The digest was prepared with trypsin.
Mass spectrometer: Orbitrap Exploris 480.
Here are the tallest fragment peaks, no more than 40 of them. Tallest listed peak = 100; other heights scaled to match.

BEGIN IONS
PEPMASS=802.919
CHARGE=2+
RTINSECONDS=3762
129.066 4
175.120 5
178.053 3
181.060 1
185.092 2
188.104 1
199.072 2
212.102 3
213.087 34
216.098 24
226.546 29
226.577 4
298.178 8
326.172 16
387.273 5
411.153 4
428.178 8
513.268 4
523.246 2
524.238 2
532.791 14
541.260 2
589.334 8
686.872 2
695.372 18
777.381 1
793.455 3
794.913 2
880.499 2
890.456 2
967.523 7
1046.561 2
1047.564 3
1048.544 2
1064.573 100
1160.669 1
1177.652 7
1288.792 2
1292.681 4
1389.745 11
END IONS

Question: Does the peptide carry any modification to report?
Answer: No, none.

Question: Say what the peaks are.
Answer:
mz,ion
175.120,y1
185.092,PS internal
188.104,a2
199.072,b2-NH3
212.102,NP internal
213.087,PD internal
216.098,b2
298.178,IPS internal
326.172,PDI internal
387.273,y3
411.153,b4-NH3
428.178,b4
513.268,a5
523.246,b5-H2O
524.238,b5-NH3
532.791,y9^2+
541.260,b5
589.334,y10^2+
695.372,y12^2+
793.455,y6
880.499,y7
967.523,y8
1046.561,y9-H2O
1047.564,y9-NH3
1064.573,y9
1177.652,y10
1292.681,y11
1389.745,y12

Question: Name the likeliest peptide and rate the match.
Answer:
1. TNPDIPSSYKDVIR, 0.99

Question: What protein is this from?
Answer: ABC transporter substrate-binding protein (ENL60_01750, A0A7V4KD55, Fervidobacterium pennivorans), residues 130 to 143.